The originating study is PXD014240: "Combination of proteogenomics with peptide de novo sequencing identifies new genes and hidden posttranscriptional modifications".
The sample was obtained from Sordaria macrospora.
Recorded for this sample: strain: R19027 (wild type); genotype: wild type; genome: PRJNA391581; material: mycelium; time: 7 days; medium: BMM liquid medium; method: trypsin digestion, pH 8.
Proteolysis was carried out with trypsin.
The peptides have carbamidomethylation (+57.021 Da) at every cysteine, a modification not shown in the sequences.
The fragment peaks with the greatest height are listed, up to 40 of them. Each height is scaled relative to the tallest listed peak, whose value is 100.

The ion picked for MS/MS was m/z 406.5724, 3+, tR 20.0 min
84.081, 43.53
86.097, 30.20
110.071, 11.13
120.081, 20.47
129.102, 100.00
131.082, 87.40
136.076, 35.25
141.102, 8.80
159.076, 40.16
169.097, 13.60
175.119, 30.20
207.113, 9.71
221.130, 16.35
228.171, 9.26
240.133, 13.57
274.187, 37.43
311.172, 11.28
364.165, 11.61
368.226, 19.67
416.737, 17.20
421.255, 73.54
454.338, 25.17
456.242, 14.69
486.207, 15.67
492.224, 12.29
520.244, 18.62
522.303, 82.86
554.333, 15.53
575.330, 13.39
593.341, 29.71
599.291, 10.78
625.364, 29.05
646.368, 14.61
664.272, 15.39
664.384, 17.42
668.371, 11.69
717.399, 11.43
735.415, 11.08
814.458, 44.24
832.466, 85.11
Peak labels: 175.12 [y1], 274.19 [y2], 421.26 [y3], 522.30 [y4], 593.34 [y5], 664.38 [y6], 735.42 [y7], 832.47 [y8], 416.74 [y8 2+], 159.08 [b2], 554.33 [b6], 625.36 [b7], 575.33 [y5-H2O], 646.37 [y6-H2O], 717.40 [y7-H2O], 814.46 [y8-H2O], 240.13 [b3-H2O], 368.23 [b4-H2O], 131.08 [a2], 141.10 [int(PA-CO)], 169.10 [int(PA)], 228.17 [int(VK)], 311.17 [int(PAAA)], 84.08 [immonium K-NH3], 120.08 [immonium F]
First choice: SAVKPAAATFVR, probability 99%
Formula: C55H92N16O15
Calculated monoisotopic mass: 1216.6928 Da
Intensity explained: 70%
Protein match: Superoxide dismutase (SMACR_05700, A0A8S8ZSY2)
Protein positions: 20-31
Precursor neutral mass: 1216.695 Da
Cleavage: one end was not made by the enzyme
Order not shown by the fragments: S1-A2, V3-K4